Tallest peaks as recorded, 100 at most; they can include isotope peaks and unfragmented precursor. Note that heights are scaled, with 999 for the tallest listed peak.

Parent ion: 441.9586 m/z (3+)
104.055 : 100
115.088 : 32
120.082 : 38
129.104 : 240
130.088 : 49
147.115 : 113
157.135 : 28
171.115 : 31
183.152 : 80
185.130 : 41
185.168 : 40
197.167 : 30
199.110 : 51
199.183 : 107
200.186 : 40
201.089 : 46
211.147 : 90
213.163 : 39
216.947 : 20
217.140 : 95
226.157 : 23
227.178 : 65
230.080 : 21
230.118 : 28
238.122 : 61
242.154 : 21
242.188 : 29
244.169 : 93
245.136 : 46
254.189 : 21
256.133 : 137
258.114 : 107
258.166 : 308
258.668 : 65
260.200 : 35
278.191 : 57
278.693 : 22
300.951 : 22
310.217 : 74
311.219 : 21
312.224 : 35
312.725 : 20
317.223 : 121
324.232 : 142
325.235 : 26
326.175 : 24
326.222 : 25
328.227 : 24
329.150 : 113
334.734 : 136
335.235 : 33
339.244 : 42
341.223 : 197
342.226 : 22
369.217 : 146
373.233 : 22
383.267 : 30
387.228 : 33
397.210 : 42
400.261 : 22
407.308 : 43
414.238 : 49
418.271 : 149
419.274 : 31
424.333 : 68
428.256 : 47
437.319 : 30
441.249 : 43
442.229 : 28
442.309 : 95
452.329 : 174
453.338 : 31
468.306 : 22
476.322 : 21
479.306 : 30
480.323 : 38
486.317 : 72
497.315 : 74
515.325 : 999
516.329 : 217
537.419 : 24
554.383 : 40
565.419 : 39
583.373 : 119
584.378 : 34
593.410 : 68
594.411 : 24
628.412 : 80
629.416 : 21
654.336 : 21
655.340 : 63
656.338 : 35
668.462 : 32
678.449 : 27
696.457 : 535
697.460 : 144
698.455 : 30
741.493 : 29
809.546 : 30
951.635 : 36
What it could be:
  MLKPILIPTGIK (prob. 99%)
Modified residues: none; Precursor error: +13.6 ppm; Protein match: dUTP diphosphatase (KIJ12_00165, A0A9Q3STV9); Location: 70-81; Protein's organism: Leuconostoc gasicomitatum; Precursor neutral mass: 1322.854 Da; Cleavage: one end was not made by the enzyme; Order not fixed by the main ion series: M1-L2, P4-I5
Identified fragments: 104.06 = M immonium | 129.10 = y1-H2O | 130.09 = y1-NH3 | 147.12 = y1 | 171.12 = int(GI) | 183.15 = int(PI-CO) | 199.11 = int(PT) | 199.18 = int(IL-CO) | 200.19 = int(IL-CO) isotope | 211.15 = int(PI) | 217.14 = a2 | 226.16 = int(KP) | 227.18 = int(IL) | 238.12 = int(PTG-H2O) | 242.19 = y2-H2O | 245.14 = b2 | 256.13 = int(PTG) | 258.17 = y5^2+ | 258.67 = y5^2+ isotope | 260.20 = y2 | 317.22 = y3 | 324.23 = int(PIL) | 325.24 = int(PIL) isotope | 339.24 = int(LKP) | 369.22 = int(IPTG) | 373.23 = b3 | 400.26 = y4-H2O | 418.27 = y4 | 419.27 = y4 isotope | 437.32 = int(PILI) | 452.33 = int(LKPI) | 476.32 = y9^2+ | 497.32 = y5-H2O | 515.33 = y5 | 516.33 = y5 isotope | 583.37 = b5 | 584.38 = b5 isotope | 628.41 = y6 | 629.42 = y6 isotope | 668.46 = a6 | 678.45 = b6-H2O | 696.46 = b6 | 697.46 = b6 isotope | 741.49 = y7 | 809.55 = b7 | 951.64 = y9

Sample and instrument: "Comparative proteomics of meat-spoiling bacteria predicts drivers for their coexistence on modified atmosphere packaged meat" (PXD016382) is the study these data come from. The sample: material: bacterial cells; medium: meat simulation medium; time: exponential growth phase. The peptides result from digestion with trypsin. The mass spectrometer used was Q Exactive HF-X, with HCD as the fragmentation method.